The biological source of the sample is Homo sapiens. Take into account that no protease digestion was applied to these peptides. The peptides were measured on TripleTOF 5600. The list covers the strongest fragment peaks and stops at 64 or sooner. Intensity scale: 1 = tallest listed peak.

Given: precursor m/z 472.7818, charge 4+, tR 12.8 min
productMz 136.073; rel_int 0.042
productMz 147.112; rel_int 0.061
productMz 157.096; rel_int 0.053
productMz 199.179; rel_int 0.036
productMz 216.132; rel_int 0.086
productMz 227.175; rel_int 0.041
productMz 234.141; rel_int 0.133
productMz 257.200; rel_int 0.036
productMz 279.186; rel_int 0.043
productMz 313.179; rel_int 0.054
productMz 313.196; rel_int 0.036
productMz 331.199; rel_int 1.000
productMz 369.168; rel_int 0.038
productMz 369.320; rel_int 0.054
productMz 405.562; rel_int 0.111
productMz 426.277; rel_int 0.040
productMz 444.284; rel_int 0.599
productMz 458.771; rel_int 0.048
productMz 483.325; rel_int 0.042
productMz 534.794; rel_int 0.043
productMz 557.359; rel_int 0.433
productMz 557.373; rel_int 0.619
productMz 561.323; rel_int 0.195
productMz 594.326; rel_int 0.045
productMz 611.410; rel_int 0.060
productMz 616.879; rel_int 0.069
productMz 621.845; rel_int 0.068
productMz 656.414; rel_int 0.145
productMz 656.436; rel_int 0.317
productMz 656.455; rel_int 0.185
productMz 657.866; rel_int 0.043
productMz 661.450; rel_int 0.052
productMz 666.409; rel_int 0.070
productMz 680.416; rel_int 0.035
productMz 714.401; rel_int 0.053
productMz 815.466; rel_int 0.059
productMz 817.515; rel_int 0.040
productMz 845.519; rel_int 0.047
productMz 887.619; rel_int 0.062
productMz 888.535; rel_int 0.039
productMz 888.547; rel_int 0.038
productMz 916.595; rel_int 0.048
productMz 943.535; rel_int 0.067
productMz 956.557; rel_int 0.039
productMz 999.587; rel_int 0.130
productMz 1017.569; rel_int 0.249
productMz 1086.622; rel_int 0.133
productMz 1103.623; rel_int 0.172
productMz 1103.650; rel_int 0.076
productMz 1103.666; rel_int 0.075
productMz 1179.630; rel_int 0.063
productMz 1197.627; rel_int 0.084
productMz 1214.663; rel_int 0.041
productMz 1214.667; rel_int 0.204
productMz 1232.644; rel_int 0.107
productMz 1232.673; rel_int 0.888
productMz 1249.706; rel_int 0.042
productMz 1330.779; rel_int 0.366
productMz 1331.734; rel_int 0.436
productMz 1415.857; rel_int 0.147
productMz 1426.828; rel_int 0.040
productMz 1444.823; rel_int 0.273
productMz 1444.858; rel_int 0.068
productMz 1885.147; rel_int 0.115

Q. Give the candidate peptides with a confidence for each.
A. VLRGGKYAATSQVLLPSK [99%]

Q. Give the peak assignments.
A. 147.112 is y1+ +K, 234.141 is y2+ +S, 331.199 is y3+ +P, 444.284 is y4+ +L, 557.359 is y5+ +L, 279.186 is y5++, 656.436 is y6+ +V, 426.277 is b4+, 611.410 is b6+ +GK, 845.519 is b8+ +YA, 458.771 is b9++ +A, 1017.569 is b10+ +T, 1232.673 is b12+ +SQ, 1331.734 is b13+ +V, 1444.823 is b14+ +L, 216.132 is y2-H2O+, 313.179 is y3-H2O+, 157.096 is y3-H2O++, 999.587 is b10-H2O+, 1086.622 is b11-H2O+, 1214.663 is b12-H2O+, 657.866 is b13-NH3++, 1426.828 is b14-H2O+, 714.401 is b14-NH3++, 199.179 is int LL-CO, 227.175 is int LL, 136.073 is imm Y